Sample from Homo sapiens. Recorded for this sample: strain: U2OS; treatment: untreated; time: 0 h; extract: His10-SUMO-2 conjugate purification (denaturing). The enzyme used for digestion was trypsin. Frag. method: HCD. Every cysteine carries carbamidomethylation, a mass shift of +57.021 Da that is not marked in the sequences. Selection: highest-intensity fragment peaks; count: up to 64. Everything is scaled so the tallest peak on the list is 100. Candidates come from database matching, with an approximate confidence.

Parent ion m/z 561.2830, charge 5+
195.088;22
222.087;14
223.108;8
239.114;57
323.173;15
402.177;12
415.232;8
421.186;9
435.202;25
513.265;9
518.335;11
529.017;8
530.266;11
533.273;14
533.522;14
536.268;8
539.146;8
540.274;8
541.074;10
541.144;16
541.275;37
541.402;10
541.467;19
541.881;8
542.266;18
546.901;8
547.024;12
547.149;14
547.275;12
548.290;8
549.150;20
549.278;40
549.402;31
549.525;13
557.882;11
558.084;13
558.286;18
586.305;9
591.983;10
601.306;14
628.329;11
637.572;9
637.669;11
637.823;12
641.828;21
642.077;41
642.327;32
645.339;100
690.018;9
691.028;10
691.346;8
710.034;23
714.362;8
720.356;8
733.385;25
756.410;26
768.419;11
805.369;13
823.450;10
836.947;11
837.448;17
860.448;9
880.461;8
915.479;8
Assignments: b2 = 239.114, y5++ = 323.173, b3 = 402.177, y3 = 435.202, y22^5 = 541.074, b9++ = 542.266, y4 = 548.290, precursor-NH3^5 = 557.882, precursor-NH3^5 isotope = 558.084, precursor-NH3^5 2nd isotope = 558.286, b15+++ = 591.983, b16+++ = 637.669, y5 = 645.339, y6 = 805.369, b14++ = 823.450, y14++ = 860.448
Candidate sequences: {"THYSVHRAMPPLRVQHSCPICQK": 0.90}
Molecular formula: C120H192N40O32S3 | Theoretical neutral mass: 2801.3788 Da | Precursor mass error: -0.1 ppm | Cleavages seen: 11 of 22 | Order taken from the database: S4-M9, P10-V14, C21-K23